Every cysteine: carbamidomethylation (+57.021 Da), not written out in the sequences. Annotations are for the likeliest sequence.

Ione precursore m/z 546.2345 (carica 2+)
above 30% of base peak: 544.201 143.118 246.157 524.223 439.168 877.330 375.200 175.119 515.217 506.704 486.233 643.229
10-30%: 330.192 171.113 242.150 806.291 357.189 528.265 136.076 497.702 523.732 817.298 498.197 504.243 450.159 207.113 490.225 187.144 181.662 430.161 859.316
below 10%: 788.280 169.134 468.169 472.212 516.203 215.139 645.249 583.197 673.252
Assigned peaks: imm Y = 136.08, y1+ = 175.12, a2+ = 187.14, b2+ = 215.14, y2+ = 246.16, y3-H2O+ = 357.19, y3+ = 375.20, y7-H2O++ = 430.16, y7++ = 439.17, y4-H2O+ = 486.23, y4+ = 504.24, y5+ = 643.23, y6-H2O+ = 788.28, y6+ = 806.29, y7-H2O+ = 859.32, y7+ = 877.33
Leading candidate: TIAYDEEAR and an aluminium ion in place of three protons (+23.958 Da), position not fixed by the fragments
Confidence in the match: fairly high
From protein: Chaperonin GroEL 2 (groEL2, P9WPE7); Position in protein: 4-12

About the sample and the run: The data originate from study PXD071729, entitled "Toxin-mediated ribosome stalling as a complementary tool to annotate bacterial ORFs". The sample was taken from Mycobacterium tuberculosis H37Rv. Proteins were proteolysed with trypsin. Data acquired on Orbitrap Eclipse.